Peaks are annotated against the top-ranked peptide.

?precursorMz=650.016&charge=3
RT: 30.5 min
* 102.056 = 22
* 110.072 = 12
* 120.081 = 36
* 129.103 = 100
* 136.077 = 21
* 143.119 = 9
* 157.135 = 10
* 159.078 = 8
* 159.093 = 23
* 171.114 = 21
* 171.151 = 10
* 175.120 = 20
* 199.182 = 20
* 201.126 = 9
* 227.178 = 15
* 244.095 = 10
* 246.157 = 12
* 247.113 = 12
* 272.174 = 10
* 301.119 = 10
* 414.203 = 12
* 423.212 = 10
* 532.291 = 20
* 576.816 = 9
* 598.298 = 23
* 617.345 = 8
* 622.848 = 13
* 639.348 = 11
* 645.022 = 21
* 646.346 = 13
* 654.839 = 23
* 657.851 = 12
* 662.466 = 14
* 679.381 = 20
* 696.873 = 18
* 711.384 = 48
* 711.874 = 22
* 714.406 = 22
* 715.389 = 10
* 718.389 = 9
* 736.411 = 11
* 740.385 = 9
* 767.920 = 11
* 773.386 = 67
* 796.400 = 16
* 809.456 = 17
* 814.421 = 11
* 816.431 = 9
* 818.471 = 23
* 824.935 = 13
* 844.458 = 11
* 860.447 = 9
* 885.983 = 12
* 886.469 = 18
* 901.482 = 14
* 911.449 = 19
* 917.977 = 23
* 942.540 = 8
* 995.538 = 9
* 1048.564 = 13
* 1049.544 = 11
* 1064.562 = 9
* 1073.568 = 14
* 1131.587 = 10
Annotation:
- 175.120: y1
- 246.157: y2
- 773.386: y7
- 901.482: y8
- 1048.564: y9
- 598.298: y10(2+)
- 654.839: y11(2+)
- 711.384: y12(2+)
- 767.920: y13(2+)
- 824.935: y14(2+)
- 917.977: y16(2+)
- 171.114: b2
- 414.203: b4
- 1131.587: y10-64
- 679.381: y12-64(2+)
- 816.431: y14-17(2+)
- 885.983: y16-64(2+)
- 143.119: a2
- 301.119: int. GEN
- 423.212: int. M[Oxidation]FK
- 102.056: Imm-E
- 120.081: Imm-F
Sequence: LGENILLM[Oxidation]FKPETAEAR
Confidence in the match: near certain, 99%
Could also be: n/a
Calculated mass: 1947.0135 Da
Explained intensity: 40%
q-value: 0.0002
Source protein: Phosphate propanoyltransferase (DEACI_0805, A0A8S0XCS4)
Location: 380-396
Observed mass: 1947.026 Da

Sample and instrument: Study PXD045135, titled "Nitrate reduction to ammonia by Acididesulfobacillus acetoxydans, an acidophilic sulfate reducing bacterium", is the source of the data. Taxon: Acididesulfobacillus acetoxydans. The peptides result from digestion with trypsin. MS instrument: Orbitrap Exploris 480 | fragmentation: HCD.